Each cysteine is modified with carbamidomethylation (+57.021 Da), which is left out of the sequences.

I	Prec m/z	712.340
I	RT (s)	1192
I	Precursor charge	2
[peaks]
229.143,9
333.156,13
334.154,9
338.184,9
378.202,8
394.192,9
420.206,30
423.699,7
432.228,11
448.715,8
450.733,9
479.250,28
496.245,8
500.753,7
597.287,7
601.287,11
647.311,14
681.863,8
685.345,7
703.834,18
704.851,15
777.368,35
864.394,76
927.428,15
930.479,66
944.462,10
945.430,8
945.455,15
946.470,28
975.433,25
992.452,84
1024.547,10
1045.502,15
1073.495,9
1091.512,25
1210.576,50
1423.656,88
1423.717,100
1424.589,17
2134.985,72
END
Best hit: GFQVQSEEVSDAK (near certain, 99%)
Modifications: none
Share of listed intensity explained: 36%
Bond coverage: 6 of 12
Neutral mass: 1422.665 Da
Stretches of unproven order: G1-Q3, E7-V9, D11-K13
Fragment assignments:
y9	992.45
y8	864.39
y7	777.37
y4	420.21
y9-NH3	975.43
b10	1091.51
precursor-NH3²⁺	703.83
b6	647.31
b3	333.16
y11-H2O²⁺	601.29
b4	432.23
b10-H2O	1073.50
y8-H2O²⁺	423.70

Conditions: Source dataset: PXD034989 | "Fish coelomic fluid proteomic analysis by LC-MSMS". Sample conditions: organism: Oncorhynchus mykiss. Digestion protease: trypsin. Instrument = timsTOF Pro.